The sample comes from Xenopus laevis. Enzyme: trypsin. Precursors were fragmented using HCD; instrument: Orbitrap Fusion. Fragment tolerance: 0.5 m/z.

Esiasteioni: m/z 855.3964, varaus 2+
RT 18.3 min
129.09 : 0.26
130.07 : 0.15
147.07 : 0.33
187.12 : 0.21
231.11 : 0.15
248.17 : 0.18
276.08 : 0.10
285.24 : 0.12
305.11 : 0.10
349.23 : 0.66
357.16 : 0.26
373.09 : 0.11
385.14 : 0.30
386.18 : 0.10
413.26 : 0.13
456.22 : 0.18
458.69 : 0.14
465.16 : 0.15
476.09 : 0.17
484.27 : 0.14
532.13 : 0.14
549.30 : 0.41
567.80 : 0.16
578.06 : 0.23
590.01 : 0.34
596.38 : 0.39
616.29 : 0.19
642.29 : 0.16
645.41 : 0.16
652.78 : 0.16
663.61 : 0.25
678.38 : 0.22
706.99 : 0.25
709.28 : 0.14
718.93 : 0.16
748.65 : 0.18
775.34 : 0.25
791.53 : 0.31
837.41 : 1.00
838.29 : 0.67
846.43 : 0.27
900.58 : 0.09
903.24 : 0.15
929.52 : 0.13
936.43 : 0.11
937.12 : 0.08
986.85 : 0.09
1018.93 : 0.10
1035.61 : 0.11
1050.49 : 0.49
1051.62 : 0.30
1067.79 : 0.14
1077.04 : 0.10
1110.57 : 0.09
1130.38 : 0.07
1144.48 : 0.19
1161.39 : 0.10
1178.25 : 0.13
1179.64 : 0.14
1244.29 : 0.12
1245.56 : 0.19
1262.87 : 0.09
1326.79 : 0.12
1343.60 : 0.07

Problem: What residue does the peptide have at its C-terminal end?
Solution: K (lysine).

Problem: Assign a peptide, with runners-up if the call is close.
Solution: (pyro)-QSGEFKDQEETVTTK
Probability: 0.99

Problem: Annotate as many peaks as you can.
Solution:
y1-18 129.09
y1 147.07
y2-17 231.11
y2 248.17
y3 349.23
a4 357.16
b4 385.14
b4 M+1 386.18
b5 532.13
y5 549.30
y10^2+ 590.01
b6-18 642.29
y11^2+ 663.61
y6 678.38
b7 775.34
p-18^2+ 846.43
y9 1050.49
y9 M+1 1051.62
b10-17 1144.48
b10 1161.39
b11-17 1245.56
b12-18 1343.60

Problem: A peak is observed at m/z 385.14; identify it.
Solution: m/z 385.14 is due to b4, that is, the first 4 residues (QSGE), charge 1+.

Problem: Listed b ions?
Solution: b4, b5, b7 and b10.

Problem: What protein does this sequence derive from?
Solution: Clathrin interactor 1 S homeolog (clint1.S, Q63ZU4), residues 245 to 259; it is shared, with other genes numbering 1.

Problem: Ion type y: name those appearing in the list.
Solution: y1, y2, y3, y5, y6, y9, y10 and y11.